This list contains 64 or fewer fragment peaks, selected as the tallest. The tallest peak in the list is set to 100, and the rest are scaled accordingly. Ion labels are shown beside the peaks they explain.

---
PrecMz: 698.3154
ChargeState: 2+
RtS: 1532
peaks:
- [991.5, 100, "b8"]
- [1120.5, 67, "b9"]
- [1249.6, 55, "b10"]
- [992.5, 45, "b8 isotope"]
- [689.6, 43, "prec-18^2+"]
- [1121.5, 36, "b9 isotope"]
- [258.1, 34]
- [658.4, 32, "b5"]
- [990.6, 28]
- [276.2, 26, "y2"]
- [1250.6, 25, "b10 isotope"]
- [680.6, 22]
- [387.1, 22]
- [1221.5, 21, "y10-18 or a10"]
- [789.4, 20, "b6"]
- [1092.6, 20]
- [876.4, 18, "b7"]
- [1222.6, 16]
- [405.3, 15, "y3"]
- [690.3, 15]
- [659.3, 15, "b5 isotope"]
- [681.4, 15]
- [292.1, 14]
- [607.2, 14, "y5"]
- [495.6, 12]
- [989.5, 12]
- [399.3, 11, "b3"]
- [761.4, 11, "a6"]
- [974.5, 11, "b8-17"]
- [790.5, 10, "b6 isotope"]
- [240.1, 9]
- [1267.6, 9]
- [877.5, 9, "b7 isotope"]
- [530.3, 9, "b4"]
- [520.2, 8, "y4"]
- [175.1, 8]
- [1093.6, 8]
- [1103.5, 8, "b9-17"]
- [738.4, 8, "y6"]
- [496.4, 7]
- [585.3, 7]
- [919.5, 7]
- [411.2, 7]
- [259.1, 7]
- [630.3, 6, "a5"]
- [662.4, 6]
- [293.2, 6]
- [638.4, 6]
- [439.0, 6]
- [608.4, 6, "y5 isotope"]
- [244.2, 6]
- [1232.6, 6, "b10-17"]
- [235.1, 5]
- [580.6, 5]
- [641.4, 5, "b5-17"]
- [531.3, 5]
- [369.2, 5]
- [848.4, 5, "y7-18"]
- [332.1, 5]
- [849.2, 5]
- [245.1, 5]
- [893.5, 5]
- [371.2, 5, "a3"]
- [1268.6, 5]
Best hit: RIEMQMSDEEK [confident]
Chemical formula: C55H94N16O22S2; Mass error: -0.5 ppm; Measured neutral mass: 1394.616 Da; Residues whose order the peaks leave open: R1-E3

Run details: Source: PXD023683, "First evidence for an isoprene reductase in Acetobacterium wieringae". Experimental condition: organism: enrichment culture (Acetobacterium wieringae and Comamonas sp.); material: cells; medium: H2/bicarbonate minimal medium; treatment: no isoprene; time: 10 days. Proteins were cut into peptides with trypsin. Measured on Orbitrap Fusion Lumos (HCD). Expect fragment mass errors of up to 0.5 m/z.